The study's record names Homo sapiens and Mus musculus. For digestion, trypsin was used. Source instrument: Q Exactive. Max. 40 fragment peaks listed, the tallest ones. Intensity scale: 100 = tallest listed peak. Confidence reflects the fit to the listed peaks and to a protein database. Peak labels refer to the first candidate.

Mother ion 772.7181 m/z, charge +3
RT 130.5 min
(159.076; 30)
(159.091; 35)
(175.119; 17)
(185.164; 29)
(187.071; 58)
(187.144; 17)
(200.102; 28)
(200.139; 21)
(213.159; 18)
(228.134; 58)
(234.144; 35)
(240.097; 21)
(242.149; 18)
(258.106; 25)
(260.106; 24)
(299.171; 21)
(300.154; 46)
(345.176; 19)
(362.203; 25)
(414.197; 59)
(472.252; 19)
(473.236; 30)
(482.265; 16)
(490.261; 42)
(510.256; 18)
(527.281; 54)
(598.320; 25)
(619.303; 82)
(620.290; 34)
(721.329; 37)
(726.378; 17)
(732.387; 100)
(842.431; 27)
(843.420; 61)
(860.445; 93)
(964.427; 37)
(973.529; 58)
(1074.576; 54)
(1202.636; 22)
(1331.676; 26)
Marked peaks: [(234.144, "y2 +SK"), (362.203, "y3 +Q"), (490.261, "y4 +Q"), (619.303, "y5 +E"), (732.387, "y6 +L"), (860.445, "y7 +Q"), (973.529, "y8 +L"), (1074.576, "y9 +T"), (1202.636, "y10 +Q"), (1331.676, "y11 +E"), (187.071, "b2 +DA"), (300.154, "b3 +L"), (414.197, "b4 +N"), (527.281, "b5 +L"), (598.320, "b6 +A"), (726.378, "b7 +Q"), (345.176, "y3-NH3"), (472.252, "y4-H2O"), (473.236, "y4-NH3"), (842.431, "y7-H2O"), (843.420, "y7-NH3"), (510.256, "b5-NH3"), (159.076, "a2"), (200.102, "AQ internal"), (200.139, "LN-CO internal"), (228.134, "LN internal"), (240.097, "QE-H2O internal"), (242.149, "LQ internal"), (258.106, "QE internal"), (260.106, "QM internal"), (299.171, "ALN internal")]
Likeliest peptide: DALNLAQMQEQTLQLEQQSK
Probability correct: 99%
Modified residues: none; Elemental formula: C96H162N28O36S; Calculated monoisotopic mass: 2315.1427 Da; Matched intensity: 83%; Bonds covered: 16 of 19; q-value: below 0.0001; Precursor neutral mass: 2315.132 Da